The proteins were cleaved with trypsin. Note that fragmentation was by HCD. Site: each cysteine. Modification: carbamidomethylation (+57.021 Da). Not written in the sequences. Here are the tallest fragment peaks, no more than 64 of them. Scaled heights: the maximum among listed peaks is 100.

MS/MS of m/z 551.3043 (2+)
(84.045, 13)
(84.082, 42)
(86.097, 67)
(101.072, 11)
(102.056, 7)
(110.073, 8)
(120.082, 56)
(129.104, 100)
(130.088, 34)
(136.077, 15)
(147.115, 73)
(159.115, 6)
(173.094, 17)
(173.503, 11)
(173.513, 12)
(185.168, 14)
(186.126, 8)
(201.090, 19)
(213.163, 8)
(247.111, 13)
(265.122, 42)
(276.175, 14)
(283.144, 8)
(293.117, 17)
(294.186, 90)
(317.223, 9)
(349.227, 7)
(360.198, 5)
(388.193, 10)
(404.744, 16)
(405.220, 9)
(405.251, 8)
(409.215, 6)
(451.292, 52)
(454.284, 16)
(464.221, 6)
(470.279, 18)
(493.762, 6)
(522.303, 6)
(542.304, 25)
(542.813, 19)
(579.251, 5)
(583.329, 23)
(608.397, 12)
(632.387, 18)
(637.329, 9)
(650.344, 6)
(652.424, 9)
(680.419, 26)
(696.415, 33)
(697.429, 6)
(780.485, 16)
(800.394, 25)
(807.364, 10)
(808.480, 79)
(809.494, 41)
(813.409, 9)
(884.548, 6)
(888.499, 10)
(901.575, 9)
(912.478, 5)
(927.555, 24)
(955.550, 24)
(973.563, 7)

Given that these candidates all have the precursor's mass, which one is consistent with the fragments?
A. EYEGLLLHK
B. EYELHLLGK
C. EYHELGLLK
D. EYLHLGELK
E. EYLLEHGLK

Answer E: EYLLEHGLK.

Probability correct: 0.99
Interpreted peaks:
y1: 147.115
y3: 317.223
y4: 454.284
y5: 583.329
y6: 696.415
y7: 809.494
y7²⁺: 405.251
b2: 293.117
y1-H2O: 129.104
y1-NH3: 130.088
b3-H2O: 388.193
a1: 102.056
a2: 265.122
parent-H2O²⁺: 542.304
imm(E-H2O): 84.045
imm(K-NH3): 84.082
imm(L/I): 86.097
imm(H): 110.073
imm(Y): 136.077